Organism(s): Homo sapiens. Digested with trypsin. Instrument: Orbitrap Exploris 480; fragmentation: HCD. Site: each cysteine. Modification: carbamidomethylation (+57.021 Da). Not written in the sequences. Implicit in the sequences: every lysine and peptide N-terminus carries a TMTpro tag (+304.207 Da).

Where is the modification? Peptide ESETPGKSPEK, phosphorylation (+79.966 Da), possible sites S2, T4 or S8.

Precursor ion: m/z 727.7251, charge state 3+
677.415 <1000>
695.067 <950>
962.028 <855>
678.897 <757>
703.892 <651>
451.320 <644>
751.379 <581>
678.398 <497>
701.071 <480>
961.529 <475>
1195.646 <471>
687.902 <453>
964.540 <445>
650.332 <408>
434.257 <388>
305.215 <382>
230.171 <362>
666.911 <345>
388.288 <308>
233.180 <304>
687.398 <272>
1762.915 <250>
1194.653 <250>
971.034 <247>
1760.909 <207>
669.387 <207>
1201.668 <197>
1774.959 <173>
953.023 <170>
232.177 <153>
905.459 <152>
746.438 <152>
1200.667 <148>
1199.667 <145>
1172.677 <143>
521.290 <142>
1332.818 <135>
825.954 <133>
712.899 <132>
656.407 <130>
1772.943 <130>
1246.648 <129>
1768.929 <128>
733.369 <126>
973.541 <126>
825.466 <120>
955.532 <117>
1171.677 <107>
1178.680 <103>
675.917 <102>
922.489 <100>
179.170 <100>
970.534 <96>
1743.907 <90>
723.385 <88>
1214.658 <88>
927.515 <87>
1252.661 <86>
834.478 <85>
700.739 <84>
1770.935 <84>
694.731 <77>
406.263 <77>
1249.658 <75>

The modification is placed on S8, which gives ESETPGKS[+79.9663]PEK. Agreement with b7++ at 669.387, b4+ at 751.379 and b6+ at 905.459 is found for S8 but not for T4. b3+ at 650.332, b7++ at 669.387 and b4+ at 751.379: consistent with S8, not with S2.

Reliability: 99%
Peak assignments: y3+ 677.415, precursor-H3PO4+++ 695.067, b8-H3PO4++ 703.892, y1+ 451.320, b4+ 751.379, b3+ 650.332, b1+ 434.257, tag ion 305.215, y7-H3PO4++ 666.911, b7++ 669.387, b6+ 905.459, y4-H3PO4+ 746.438, b2+ 521.290, y7-H3PO4+ 1332.818, b4-H2O+ 733.369, y10-H3PO4++ 825.466, a4+ 723.385, a1+ 406.263